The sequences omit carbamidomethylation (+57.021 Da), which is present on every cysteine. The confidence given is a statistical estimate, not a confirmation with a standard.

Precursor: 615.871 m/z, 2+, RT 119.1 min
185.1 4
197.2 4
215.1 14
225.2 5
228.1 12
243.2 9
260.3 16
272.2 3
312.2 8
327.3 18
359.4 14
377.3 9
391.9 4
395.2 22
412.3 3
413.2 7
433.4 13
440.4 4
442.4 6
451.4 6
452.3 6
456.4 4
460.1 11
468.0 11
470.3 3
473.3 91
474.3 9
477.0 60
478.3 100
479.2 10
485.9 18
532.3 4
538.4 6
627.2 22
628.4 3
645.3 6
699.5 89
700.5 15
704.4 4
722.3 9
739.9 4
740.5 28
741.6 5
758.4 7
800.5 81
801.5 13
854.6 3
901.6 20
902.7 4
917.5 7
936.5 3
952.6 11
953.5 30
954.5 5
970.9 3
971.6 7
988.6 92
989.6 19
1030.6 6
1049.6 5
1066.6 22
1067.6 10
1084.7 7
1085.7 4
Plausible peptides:
1. EISTTLLNVIK | 0.99
Mods: none | Elemental formula: C55H99N13O18 | Explained intensity: 60% | Backbone bonds with an ion: 8 of 10 | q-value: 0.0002 | Order not fixed by the main ion series: E1-I2, I10-K11
Interpreted peaks:
260.3	y2 +IK
359.4	y3 +V
473.3	y4 +N
699.5	y6 +LL
800.5	y7 +T
901.6	y8 +T
451.4	y8^2
988.6	y9 +S
532.3	b5
645.3	b6 +L
758.4	b7 +L
456.4	y4-NH3
485.9	y9-H2O^2
225.2	b2-H2O
312.2	b3-H2O
413.2	b4-H2O
740.5	b7-H2O
854.6	b8-H2O
953.5	b9-H2O
1066.6	b10-H2O
215.1	a2
243.2	b2 or y2-NH3
474.3	y4 13C
700.5	y6 13C
741.6	b7-H2O 13C
801.5	y7 13C
902.7	y8 13C
989.6	y9 13C

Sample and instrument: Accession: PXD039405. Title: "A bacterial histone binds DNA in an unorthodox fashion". Recorded for this sample: organism: Bdellovibrio bacteriovorus; material: cells; extract: sucrose gradient top fraction (soluble cytosolic proteins); method: LTQ Orbitrap Velos, CID, 120 min stepped gradient. Digest: trypsin. Fragmentation | CID. Fragment m/z values are accurate only to about 0.5.